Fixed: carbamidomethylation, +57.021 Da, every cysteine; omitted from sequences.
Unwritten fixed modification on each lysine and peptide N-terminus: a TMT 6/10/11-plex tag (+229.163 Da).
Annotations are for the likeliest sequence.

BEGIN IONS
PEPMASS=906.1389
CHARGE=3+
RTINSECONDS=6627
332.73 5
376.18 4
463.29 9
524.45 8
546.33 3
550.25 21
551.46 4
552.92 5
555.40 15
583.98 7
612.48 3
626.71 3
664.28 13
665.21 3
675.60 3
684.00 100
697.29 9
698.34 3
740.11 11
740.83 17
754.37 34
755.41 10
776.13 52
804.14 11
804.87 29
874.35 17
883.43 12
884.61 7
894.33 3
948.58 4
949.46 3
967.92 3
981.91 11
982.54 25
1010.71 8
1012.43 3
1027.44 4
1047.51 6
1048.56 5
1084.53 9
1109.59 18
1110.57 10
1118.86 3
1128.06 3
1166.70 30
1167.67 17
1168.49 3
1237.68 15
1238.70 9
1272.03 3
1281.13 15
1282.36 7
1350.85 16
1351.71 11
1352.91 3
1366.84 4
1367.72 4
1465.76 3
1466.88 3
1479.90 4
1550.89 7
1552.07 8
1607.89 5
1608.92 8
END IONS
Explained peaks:
- y1, 376.18
- y2, 463.29
- y3, 550.25
- y4, 697.29
- y5, 754.37
- y6, 883.43
- y7, 1012.43
- y8, 1109.59
- y8++, 555.40
- y9, 1166.70
- y9++, 583.98
- y10, 1237.68
- y11, 1350.85
- y12, 1465.76
- b3, 664.28
- b3++, 332.73
- b6, 948.58
- b7, 1047.51
- b7++, 524.45
- b8++, 552.92
- b10, 1366.84
- b10++, 684.00
- b11, 1479.90
- b11++, 740.83
- b12, 1550.89
- b12++, 776.13
- b13, 1607.89
- b13++, 804.87
- b16++, 981.91
- b17++, 1010.71
- y19++ or b18++, 1084.53
- b3 iso1, 665.21
- y4 iso1, 698.34
- y5 iso1, 755.41
- y6 iso1, 884.61
- y8 iso1, 1110.57
- y9 iso1, 1167.67
- y10 iso1, 1238.70
- y11 iso1, 1351.71
- b10 iso1, 1367.72
- y12 iso1, 1466.88
- b12 iso1, 1552.07
Best hit: YRDQGVVGFDLAGPEEGFSSK [0.99]
Elemental formula: C116[13C]8H188N28[15N]2O38 | Share of listed intensity explained: 80% | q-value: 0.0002 | Measured neutral mass: 2715.395 Da | Residues the ladder does not order: Y1-D3, Q4-V6

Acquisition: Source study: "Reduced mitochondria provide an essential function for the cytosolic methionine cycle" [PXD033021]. The sample was sourced from Paratrimastix pyriformis. Recorded for this sample: material: cells; tmt channels: differential centrifugation subcellular fractions (LOPIT). Digestion of the proteins employed trypsin. MS/MS on Orbitrap Fusion, fragmentation by CID. Low-resolution MS/MS; allow 0.5 m/z on fragment masses.